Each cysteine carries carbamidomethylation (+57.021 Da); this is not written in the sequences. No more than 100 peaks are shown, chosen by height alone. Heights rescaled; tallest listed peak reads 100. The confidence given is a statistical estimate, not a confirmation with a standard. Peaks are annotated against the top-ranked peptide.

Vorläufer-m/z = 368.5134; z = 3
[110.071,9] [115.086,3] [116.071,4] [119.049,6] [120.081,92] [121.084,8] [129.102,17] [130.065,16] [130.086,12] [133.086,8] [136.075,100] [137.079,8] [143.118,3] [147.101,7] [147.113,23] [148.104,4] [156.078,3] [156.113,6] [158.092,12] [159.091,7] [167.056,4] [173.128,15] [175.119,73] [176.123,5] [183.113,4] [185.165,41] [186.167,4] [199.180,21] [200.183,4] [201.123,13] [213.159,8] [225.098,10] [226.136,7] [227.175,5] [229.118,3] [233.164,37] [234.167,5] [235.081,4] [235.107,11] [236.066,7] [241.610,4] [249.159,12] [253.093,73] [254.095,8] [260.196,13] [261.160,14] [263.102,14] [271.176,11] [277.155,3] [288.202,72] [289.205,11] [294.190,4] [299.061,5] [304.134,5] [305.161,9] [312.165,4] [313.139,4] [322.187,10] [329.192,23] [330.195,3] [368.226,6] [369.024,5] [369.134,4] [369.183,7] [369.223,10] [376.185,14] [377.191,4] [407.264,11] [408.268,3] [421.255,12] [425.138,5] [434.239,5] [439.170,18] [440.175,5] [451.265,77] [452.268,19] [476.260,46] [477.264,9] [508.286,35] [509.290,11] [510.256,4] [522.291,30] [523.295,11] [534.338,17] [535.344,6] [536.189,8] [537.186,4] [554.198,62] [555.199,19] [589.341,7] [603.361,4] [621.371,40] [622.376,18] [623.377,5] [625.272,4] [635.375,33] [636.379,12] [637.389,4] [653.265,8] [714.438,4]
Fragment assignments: 136.08 (Imm-Y) | 451.27 (y3) | 175.12 (y1) | 253.09 (b2) | 288.20 (y2) | 554.20 (b4) | 452.27 (y3 iso1) | 555.20 (b4 iso1) | 439.17 (b3) | 249.16 (internal YL-CO) | 158.09 (y1-NH3) | 271.18 (y2-NH3) | 289.21 (y2 iso1) | 225.10 (a2) | 110.07 (Imm-H) | 254.10 (b2 iso1) | 137.08 (Imm-Y iso1) | 536.19 (b4-H2O) | 653.27 (b5) | 226.14 (y3^2+) | 159.09 (Imm-W) | 176.12 (y1 iso1) | 440.18 (b3 iso1) | 434.24 (y3-NH3) | 625.27 (a5) | 235.08 (b2-H2O) | 277.16 (internal YL)
Best hit: DHWDVYLR
Confidence: high, 99%
Alternatives: n/a
Calculated mass: 1102.5196 Da; Explained intensity: 42%; Bond coverage: 6 of 7; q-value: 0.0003; Neutral mass: 1102.518 Da; Stretches of unproven order: D1-H2

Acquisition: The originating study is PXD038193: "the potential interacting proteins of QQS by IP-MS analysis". This sample is of Arabidopsis thaliana origin. Sample details: material: anthers; time: flower stage 12-15; genotype: QQS overexpression (35S:QQS-Flag); extract: anti-FLAG immunoprecipitation. Digestion enzyme: trypsin. Instrument = LTQ; fragmentation = HCD.